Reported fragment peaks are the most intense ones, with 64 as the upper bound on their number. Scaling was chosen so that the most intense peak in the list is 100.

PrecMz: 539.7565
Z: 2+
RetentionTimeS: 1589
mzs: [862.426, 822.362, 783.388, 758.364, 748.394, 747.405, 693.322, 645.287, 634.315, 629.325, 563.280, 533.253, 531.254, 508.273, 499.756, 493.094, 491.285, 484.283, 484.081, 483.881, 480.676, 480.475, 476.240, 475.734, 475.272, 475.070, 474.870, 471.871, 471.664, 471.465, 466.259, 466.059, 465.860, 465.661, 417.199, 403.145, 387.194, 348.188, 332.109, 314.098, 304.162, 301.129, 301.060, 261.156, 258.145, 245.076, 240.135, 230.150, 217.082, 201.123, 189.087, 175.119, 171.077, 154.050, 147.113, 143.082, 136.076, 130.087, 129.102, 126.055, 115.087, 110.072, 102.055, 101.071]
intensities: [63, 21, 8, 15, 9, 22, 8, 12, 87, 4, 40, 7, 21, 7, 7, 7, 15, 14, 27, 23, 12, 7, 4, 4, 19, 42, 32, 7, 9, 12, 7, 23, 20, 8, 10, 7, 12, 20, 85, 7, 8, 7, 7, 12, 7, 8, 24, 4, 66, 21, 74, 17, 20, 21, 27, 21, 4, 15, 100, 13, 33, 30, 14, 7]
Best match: SEDIASQSNK (0.99)
Theoretical neutral mass: 1077.4938 Da
Matched intensity: 48%
Protein: Zinc finger CCCH domain-containing protein 7A (ZC3H7A, Q8IWR0)
Organism: Homo sapiens
Precursor neutral mass: 1077.498 Da
Identified fragments: y1 147.113, y2 261.156, y3 348.188, y5 563.280, y6 634.315, y7 747.405, y8 862.426, b2 217.082, b3 332.109, y1-H2O 129.102, y1-NH3 130.087, b3-H2O 314.098, a2 189.087, imm(Q) 101.071, imm(E) 102.055

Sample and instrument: Sample from Homo sapiens. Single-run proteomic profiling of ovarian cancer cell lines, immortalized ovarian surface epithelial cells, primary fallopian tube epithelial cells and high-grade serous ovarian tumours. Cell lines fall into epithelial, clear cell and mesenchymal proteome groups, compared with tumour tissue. Conditions of this sample: material: cell line; strain: SNU119. Peptides were produced with trypsin as the protease. Ion dissociation was performed by HCD.